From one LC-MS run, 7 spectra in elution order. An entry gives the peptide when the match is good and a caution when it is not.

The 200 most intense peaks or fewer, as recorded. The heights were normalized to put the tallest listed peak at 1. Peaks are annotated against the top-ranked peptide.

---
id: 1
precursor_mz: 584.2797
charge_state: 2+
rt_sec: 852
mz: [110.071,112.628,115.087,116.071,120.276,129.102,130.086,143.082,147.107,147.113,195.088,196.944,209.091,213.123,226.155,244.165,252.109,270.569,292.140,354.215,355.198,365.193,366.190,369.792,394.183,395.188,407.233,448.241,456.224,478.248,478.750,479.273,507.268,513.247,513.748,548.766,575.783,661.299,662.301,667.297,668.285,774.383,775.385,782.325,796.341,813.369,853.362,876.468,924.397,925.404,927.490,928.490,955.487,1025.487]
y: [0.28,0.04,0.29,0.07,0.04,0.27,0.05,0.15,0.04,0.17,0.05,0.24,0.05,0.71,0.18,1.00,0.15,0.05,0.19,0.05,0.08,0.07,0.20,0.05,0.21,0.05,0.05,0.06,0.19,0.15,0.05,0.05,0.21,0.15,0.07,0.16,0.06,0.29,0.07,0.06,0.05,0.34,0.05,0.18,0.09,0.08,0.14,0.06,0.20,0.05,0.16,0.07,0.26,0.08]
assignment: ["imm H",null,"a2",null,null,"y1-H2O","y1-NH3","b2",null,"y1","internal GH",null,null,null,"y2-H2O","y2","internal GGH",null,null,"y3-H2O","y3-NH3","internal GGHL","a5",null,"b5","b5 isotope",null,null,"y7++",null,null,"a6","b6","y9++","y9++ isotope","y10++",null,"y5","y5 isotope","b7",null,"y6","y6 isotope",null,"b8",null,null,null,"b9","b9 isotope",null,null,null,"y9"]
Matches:
* AAGGHLC(+57.02)Q(+0.98)QPK	highly likely
Modified residues: carbamidomethylation on C7 and deamidation on Q8
Matched intensity: 65%
Backbone bonds with an ion: 9 of 10

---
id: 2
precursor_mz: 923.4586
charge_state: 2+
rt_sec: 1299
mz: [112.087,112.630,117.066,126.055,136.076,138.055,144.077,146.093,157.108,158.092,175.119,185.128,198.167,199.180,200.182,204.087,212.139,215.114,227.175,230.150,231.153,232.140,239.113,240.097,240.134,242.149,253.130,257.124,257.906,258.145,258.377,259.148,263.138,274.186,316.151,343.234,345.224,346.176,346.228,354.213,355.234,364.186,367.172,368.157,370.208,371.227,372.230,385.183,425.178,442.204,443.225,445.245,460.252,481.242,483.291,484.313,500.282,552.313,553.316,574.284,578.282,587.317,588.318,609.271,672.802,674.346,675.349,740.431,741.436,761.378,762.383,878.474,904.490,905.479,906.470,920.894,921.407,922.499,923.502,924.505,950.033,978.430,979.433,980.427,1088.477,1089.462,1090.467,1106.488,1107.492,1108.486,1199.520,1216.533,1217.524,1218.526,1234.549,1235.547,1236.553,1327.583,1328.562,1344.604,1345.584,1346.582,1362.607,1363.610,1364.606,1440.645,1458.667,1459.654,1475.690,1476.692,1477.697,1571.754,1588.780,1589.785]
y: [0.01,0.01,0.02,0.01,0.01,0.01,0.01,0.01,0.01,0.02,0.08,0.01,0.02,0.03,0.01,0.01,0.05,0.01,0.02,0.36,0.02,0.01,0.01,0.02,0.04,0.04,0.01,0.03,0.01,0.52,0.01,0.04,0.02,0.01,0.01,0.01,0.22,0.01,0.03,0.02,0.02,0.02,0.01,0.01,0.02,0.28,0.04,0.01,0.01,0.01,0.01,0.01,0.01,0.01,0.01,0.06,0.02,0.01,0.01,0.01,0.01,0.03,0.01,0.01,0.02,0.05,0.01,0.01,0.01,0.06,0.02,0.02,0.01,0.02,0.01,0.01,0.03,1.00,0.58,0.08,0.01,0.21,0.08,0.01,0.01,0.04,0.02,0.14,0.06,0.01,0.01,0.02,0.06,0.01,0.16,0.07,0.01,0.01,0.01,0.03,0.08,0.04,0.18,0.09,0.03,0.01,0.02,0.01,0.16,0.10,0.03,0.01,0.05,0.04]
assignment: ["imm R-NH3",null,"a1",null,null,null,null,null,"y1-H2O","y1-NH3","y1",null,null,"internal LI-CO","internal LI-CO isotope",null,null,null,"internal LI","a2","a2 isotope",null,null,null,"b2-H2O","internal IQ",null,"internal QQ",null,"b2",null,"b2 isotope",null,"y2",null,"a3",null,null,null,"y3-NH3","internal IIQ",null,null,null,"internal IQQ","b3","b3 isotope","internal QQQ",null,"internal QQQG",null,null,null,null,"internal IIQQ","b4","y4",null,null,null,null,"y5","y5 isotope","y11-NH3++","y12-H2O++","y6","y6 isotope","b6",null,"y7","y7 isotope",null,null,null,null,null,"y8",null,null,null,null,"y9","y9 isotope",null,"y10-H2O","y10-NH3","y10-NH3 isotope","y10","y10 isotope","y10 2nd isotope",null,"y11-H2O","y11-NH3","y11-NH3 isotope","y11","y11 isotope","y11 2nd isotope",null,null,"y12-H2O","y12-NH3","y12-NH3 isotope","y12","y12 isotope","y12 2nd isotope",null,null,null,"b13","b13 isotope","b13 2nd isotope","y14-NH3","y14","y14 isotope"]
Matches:
* (+57.02)-SLIIQQQGC(+57.02)SSSEPVR	more likely than not

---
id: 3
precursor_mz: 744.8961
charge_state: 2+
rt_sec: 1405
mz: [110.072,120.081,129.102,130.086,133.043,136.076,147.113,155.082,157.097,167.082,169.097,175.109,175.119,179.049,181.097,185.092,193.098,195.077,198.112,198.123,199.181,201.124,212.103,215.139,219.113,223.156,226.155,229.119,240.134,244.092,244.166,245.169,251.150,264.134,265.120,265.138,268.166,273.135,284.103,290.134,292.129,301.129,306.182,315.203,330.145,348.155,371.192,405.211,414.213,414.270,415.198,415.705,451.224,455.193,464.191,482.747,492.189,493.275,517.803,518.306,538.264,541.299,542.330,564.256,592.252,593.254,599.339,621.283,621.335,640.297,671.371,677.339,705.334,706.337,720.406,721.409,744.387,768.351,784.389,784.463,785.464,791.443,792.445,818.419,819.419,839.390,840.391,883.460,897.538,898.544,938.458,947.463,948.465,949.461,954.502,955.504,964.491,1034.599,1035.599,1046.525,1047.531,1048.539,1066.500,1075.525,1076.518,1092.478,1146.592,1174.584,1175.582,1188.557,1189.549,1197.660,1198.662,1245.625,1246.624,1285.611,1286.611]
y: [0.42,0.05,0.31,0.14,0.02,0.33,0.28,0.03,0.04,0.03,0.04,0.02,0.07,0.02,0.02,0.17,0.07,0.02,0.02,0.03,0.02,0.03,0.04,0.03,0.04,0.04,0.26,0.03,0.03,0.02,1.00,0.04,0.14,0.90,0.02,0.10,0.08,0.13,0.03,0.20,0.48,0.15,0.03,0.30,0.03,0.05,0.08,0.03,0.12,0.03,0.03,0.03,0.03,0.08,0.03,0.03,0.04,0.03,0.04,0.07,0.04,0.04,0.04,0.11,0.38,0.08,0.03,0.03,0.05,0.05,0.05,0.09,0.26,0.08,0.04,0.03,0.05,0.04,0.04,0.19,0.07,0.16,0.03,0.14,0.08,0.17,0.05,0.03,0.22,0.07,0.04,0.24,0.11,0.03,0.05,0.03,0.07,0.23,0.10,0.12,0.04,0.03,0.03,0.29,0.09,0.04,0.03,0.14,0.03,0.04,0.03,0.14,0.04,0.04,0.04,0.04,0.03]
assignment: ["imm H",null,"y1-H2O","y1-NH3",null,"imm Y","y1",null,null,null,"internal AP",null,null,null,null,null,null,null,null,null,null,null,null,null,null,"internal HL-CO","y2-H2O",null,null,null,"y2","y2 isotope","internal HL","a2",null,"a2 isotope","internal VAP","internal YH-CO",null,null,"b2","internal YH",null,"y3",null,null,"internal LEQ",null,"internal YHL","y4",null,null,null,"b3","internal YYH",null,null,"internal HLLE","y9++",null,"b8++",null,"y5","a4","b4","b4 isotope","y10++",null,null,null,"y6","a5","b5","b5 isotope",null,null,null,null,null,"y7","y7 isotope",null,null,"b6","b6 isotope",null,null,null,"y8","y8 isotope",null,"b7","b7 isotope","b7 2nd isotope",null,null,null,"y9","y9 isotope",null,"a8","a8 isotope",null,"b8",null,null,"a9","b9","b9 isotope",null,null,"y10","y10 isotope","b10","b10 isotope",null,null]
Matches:
* (+57.02)-AYYHLLEQVAPK	more likely than not

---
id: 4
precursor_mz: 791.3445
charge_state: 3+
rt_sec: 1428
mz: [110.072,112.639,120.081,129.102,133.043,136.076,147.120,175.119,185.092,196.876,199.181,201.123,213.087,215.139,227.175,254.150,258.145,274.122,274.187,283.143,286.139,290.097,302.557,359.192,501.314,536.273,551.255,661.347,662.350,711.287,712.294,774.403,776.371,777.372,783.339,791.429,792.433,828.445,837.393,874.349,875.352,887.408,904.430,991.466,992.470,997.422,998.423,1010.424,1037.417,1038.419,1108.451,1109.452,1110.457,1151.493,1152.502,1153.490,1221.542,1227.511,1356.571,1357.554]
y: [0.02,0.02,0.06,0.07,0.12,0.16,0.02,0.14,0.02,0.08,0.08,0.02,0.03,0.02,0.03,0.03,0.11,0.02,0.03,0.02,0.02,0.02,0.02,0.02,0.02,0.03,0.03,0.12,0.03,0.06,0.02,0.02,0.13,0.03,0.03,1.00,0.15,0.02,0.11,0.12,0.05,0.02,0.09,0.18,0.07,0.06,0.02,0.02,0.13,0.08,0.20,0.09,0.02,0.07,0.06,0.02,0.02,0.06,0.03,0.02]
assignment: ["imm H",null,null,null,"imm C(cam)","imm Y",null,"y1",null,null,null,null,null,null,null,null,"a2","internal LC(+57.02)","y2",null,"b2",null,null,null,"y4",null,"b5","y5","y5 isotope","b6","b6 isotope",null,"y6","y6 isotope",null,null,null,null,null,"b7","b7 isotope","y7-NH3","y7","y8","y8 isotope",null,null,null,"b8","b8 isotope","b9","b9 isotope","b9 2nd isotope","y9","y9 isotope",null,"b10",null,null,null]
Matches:
* (+57.02)-DLAGHC(+57.02)YYALC(+57.02)SQDC(+57.02)QVVR	about even
* D(+57.02)LAGHC(+57.02)YYALC(+57.02)SQDC(+57.02)QVVR	less likely

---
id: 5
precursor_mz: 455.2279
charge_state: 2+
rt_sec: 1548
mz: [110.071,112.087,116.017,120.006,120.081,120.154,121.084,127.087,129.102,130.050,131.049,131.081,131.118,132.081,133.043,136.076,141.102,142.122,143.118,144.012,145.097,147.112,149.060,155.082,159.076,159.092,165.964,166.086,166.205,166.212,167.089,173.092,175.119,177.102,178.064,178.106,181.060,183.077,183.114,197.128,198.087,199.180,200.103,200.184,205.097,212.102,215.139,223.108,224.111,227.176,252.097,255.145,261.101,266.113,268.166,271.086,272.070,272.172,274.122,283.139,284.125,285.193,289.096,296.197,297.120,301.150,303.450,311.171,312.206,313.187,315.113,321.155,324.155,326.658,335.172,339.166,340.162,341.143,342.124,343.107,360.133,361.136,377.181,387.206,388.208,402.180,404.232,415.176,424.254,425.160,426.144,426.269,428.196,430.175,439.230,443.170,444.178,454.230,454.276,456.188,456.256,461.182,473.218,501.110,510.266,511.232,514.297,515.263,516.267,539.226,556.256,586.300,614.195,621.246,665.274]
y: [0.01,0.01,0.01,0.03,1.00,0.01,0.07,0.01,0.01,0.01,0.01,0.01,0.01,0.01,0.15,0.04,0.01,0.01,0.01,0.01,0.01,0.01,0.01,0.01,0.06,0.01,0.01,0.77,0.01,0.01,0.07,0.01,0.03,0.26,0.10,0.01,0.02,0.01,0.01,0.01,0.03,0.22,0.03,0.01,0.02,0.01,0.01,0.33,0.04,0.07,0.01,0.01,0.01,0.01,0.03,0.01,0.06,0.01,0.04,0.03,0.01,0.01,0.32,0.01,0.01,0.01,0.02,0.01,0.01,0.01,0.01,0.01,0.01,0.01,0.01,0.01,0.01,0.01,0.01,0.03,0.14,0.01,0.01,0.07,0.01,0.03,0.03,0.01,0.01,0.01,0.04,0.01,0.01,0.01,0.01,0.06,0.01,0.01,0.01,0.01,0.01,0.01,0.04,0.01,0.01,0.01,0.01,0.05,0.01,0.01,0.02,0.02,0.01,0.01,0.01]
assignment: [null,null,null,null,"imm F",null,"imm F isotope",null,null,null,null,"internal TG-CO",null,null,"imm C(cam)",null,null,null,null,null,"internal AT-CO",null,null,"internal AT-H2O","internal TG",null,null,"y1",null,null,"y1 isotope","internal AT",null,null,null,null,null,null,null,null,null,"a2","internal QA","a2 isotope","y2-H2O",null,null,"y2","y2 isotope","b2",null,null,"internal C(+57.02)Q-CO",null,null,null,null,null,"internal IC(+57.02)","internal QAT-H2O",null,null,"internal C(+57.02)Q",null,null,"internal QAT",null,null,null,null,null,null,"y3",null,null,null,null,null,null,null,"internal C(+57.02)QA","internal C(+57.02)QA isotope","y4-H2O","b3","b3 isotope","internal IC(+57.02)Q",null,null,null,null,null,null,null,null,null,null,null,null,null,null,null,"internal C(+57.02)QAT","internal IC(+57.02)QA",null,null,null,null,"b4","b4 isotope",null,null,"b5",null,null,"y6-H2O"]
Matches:
* LIC(+57.02)QATGF	almost certain
Modified residues: carbamidomethylation on C3
Matched intensity: 72%
Backbone bonds with an ion: 6 of 7

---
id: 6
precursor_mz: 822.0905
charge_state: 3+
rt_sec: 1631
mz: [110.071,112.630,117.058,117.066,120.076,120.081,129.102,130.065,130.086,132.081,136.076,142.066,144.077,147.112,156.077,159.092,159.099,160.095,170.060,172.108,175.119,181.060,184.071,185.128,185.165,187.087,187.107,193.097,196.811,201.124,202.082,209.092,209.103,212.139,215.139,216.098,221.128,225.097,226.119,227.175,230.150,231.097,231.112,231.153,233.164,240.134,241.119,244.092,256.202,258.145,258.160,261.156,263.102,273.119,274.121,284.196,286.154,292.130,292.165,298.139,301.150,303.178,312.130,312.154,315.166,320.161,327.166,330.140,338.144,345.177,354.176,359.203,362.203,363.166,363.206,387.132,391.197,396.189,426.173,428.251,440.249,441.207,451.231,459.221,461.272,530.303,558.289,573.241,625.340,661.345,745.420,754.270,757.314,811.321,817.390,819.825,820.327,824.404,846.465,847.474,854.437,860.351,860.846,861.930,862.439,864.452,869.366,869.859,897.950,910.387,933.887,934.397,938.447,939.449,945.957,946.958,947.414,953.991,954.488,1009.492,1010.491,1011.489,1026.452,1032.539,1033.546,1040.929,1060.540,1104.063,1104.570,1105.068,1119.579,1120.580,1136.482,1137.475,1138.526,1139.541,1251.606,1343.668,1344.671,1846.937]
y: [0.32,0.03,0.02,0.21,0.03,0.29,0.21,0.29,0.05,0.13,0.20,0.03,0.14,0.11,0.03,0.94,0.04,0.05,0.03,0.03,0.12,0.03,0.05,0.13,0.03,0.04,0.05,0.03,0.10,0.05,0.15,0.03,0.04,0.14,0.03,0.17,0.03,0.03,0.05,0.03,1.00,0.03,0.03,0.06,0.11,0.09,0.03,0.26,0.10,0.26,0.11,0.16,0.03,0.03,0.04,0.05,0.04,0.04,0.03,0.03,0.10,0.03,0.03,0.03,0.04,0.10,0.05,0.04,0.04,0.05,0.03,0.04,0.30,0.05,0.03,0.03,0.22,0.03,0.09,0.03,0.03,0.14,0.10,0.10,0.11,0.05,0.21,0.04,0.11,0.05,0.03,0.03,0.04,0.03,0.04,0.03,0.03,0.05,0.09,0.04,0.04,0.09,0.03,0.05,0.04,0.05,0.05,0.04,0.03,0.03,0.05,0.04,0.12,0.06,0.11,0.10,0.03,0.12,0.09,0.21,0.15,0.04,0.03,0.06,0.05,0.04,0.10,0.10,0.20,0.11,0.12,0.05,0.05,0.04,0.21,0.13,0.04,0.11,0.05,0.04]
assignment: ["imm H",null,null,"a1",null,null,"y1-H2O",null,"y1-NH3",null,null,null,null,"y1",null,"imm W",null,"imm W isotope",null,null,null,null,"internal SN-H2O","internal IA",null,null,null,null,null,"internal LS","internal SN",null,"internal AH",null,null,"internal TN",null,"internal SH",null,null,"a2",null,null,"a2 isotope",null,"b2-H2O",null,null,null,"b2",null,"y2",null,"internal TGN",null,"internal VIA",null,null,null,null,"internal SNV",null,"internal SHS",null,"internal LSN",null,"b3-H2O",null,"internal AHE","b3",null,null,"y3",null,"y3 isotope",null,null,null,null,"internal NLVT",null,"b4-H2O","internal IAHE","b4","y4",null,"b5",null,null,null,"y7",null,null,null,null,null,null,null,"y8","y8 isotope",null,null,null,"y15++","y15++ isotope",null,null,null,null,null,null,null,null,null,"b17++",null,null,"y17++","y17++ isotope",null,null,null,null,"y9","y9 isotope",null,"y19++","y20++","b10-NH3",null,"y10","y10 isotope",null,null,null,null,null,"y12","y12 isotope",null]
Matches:
* (+57.02)-SLSNVIAHEISHSWTGNLVTNK	more likely than not

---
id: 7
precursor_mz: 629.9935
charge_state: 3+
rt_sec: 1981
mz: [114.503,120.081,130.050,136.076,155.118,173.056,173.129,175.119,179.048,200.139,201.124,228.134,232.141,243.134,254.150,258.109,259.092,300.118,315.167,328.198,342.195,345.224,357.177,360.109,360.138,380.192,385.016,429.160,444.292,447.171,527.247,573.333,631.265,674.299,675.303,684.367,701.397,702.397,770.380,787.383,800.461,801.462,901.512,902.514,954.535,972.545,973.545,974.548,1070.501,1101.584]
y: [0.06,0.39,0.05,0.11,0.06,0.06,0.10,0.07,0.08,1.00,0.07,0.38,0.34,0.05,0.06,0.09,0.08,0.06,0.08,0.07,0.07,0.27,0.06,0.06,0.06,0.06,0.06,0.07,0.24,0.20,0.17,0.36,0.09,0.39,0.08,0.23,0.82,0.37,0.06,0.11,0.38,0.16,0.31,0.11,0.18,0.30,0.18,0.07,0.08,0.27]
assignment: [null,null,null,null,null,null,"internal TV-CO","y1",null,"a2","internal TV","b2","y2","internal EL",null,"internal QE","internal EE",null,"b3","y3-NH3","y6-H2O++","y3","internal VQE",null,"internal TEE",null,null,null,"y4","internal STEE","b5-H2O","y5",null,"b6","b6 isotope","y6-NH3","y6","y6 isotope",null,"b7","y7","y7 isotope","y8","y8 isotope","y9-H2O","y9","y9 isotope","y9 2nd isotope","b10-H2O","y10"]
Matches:
* (+57.02)-AVSTEELEATVQEVLGR	more likely than not

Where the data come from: The material is from Homo sapiens. Recorded for this sample: material: sputum. Peptides were generated by digestion with trypsin. MS/MS acquired on Q Exactive HF.